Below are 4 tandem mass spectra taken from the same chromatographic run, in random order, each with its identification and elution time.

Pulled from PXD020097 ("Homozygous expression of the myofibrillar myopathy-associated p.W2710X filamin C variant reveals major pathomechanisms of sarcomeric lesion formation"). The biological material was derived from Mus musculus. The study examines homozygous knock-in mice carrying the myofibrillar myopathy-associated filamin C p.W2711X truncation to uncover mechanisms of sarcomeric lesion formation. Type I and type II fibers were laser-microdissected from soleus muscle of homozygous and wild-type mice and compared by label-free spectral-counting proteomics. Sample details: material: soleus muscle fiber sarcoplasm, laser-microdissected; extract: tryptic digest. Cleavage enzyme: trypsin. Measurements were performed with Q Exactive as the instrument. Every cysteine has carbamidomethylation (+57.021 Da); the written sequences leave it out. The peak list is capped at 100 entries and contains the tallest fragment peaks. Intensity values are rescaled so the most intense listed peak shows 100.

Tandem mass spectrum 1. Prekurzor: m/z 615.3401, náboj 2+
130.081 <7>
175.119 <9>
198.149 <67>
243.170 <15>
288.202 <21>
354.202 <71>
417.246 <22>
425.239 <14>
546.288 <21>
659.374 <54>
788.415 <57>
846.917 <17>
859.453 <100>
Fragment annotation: y1 at 175.119, y2 at 288.202, y3 at 417.246, b4-NH3 at 425.239, y4 at 546.288, y5 at 659.374, y6 at 788.415
Possible identities:
* AKELELEEIR (almost certain)
Retention time: 108.0 min

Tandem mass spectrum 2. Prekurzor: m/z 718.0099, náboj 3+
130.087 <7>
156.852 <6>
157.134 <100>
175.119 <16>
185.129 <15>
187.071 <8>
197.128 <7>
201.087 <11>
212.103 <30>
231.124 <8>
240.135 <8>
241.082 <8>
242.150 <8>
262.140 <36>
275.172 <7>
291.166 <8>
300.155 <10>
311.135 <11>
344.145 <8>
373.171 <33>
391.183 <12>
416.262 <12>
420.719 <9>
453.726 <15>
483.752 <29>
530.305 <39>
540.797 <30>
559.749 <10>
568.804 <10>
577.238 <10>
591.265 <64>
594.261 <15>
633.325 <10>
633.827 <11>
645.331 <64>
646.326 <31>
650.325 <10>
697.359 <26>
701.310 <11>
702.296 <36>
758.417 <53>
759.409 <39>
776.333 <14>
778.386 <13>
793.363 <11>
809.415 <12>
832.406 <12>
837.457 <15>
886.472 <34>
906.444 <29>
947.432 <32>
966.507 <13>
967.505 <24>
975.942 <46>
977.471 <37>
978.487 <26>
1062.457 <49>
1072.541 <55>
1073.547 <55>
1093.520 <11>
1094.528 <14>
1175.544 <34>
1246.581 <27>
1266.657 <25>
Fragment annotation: y1-NH3 at 130.087, a2 at 157.134, b2 at 185.129, internal-EA at 201.087, internal-LQ at 242.150, y2 at 262.140, internal-ALD at 300.155, internal-LDD at 344.145, y3-H2O at 373.171, y3 at 391.183, b8++ at 453.726, y5 at 591.265, b6 at 650.325, y6-H2O at 701.310, y6-NH3 at 702.296, b7 at 778.386, y7 at 832.406, b8 at 906.444, y8 at 947.432, y17-NH3++ at 975.942, y9 at 1062.457, b10-NH3 at 1073.547, y10 at 1175.544, y11 at 1246.581
Possible identities:
* ALQEAHQQALDDLQAEEDK (almost certain)
Likely co-fragmented peptide: KKHADSVAELGEQIDNLQR (3+, m/z 717.71): y1 at 175.119, y3 at 416.262, y4 at 530.305, y5 at 645.331, y6 at 758.417, b8 at 837.457, y7 at 886.472, b9 at 966.507, y9 at 1072.541
Retention time: 44.4 min

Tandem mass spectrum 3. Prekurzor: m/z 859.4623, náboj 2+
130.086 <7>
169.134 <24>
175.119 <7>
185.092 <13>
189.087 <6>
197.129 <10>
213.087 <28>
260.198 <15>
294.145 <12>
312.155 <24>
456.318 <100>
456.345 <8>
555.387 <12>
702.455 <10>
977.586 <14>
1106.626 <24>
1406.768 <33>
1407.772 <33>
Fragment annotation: y1-NH3 at 130.086, internal-PV-CO at 169.134, a2 at 185.092, internal-PV at 197.129, b2 at 213.087, y2 at 260.198, b3-H2O at 294.145, b3 at 312.155, y4 at 456.318, y5 at 555.387, y6 at 702.455, y8 at 977.586, y9 at 1106.626, y13 at 1406.768, y13 13C at 1407.772
Possible identities:
* DPVGGSVEFQFVPVLK (almost certain)
Retention time: 93.4 min

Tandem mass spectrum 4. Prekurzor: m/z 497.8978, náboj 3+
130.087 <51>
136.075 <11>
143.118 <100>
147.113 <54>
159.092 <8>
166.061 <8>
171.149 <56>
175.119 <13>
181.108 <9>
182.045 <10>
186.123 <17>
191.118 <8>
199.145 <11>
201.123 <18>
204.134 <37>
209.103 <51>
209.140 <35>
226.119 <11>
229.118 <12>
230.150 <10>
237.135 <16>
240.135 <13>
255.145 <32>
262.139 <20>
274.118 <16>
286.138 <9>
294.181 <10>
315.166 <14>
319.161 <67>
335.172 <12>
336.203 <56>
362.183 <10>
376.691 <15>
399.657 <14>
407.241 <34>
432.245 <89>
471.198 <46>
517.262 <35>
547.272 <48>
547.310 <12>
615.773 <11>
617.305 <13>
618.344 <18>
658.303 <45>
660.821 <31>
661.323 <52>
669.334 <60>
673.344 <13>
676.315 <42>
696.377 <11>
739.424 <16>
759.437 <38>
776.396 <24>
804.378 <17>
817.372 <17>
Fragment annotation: y1-NH3 at 130.087, y1 at 147.113, a2 at 171.149, internal-HA-CO at 181.108, b2 at 199.145, internal-DL-CO at 201.123, internal-HA at 209.103, internal-VH-CO at 209.140, internal-DL at 229.118, internal-VH at 237.135, y2 at 262.139, internal-DLG at 286.138, y3 at 319.161, b6++ at 335.172, b3 at 336.203, b4 at 407.241, y4 at 432.245, internal-HAFD at 471.198, y5 at 547.272, b11++ at 615.773, y6-H2O at 658.303, b6 at 669.334, y6 at 676.315
Possible identities:
* VVHAFDM[+15.9949]EDLGDK (almost certain)
Retention time: 38.5 min